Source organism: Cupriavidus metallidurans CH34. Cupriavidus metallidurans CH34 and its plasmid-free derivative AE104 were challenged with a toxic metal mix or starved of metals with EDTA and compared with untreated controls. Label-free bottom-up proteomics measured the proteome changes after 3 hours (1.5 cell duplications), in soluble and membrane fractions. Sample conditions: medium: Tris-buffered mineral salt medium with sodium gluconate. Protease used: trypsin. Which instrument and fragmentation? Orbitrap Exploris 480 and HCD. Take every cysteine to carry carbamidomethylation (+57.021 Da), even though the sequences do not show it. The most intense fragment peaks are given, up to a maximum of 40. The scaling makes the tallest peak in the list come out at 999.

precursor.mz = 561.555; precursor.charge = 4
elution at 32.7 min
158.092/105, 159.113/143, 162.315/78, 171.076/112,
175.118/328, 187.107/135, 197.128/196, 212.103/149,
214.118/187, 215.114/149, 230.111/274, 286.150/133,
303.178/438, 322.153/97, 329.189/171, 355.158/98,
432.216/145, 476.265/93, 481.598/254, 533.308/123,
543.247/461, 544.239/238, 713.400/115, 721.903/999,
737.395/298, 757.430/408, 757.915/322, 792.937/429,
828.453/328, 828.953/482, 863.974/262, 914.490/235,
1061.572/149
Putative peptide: VSTQTAAAAPQRPVQPSHQLR
Match confidence: high
Formula: C95H159N33O30 | Share of listed intensity explained: 67% | Bonds covered: 11 of 20 | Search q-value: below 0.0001 | From protein: Methyl-accepting chemotaxis protein, sensory transducer (Rmet_5250, Q1LCL7) | Residues: 581-601
Identified fragments: 175.118 -> y1 | 214.118 -> y5^3+ | 737.395 -> y6 | 1061.572 -> y9 | 721.903 -> y12^2+ | 481.598 -> y12^3+ | 757.430 -> y13^2+ | 792.937 -> y14^2+ | 828.453 -> y15^2+ | 863.974 -> y16^2+ | 187.107 -> b2 | 914.490 -> b18^2+ | 158.092 -> y1-NH3 | 713.400 -> y12-NH3^2+ | 159.113 -> a2 | 197.128 -> internal PV | 212.103 -> internal TQ-H2O | 230.111 -> internal TQ | 828.953 -> y15^2+ 13C